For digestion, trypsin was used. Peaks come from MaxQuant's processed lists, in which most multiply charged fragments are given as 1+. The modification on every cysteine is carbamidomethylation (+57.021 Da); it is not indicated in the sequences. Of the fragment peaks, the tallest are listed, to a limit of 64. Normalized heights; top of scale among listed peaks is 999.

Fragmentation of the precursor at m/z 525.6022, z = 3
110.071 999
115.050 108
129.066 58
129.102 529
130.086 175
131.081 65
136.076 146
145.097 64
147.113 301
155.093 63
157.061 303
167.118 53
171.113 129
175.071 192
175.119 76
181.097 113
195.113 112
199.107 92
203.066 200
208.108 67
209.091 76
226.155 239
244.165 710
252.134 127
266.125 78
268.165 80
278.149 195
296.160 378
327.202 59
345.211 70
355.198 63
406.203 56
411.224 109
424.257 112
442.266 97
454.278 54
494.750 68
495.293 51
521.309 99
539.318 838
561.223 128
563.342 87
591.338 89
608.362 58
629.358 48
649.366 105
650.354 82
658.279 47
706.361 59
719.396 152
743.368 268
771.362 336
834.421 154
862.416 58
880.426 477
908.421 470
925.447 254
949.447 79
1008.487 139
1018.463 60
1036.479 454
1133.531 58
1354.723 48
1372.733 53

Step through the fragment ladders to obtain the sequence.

The 3+ precursor ion, m/z 525.6022, has neutral mass 1573.785 Da.

y series, reading in from the C-terminus, initial value water plus a proton (19.018):
y1 147.113: +128.095 = K
y2 244.165: +97.052 = P
y3 345.211: +101.046 = T
y4 442.266: +97.055 = P
y5 539.318: +97.052 = P
y ion 1372.733: +833.415 = residues not identified by this step
The gap from the last y ion to the whole peptide (MH+) is 202.06, which corresponds to perhaps A + M, or D + S (order unknown)

For the b series, read from the N-terminus and start from a proton (1.007):
b2 203.066: +202.059 = perhaps A + M, or D + S (order unknown)
b ion 561.223: +358.157 = residues not identified by this step
b ion 658.279: +97.056 = P
b ion 771.362: +113.083 = L/I
b ion 908.421: +137.059 = H
b ion 1036.479: +128.058 = Q
b ion 1133.531: +97.052 = P

Putting the steps together: <gap 202.059><gap 358.157>PLHQPPTPK. This is not a full sequence. Read L as L or I.

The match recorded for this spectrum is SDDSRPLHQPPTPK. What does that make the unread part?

202.059 = SD (calculated 202.059)
358.157 = DSR (calculated 358.160)
Whole peptide: calculated 1573.785 Da, measured 1573.785.

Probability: 0.99
Labelled peaks:
  110.07 immonium H
  129.10 y1-H2O
  130.09 y1-NH3
  147.11 y1
  167.12 PP-CO internal
  171.11 PT-CO internal
  175.07 a2
  181.10 PT-H2O internal
  195.11 PP internal
  199.11 PT internal
  203.07 b2
  226.16 y2-H2O
  244.17 y2
  266.13 HQ internal
  278.15 PPT-H2O internal
  296.16 PPT internal
  327.20 y3-H2O
  345.21 y3
  424.26 y4-H2O
  442.27 y4
  454.28 SRPL internal
  521.31 y5-H2O
  539.32 y5
  561.22 b5
  629.36 y11++
  649.37 y6-H2O
  650.35 y6-NH3
  658.28 b6
  743.37 a7
  771.36 b7
  880.43 a8
  908.42 b8
  1008.49 a9
  1018.46 b9-H2O
  1036.48 b9
  1133.53 b10
  1354.72 y12-H2O
  1372.73 y12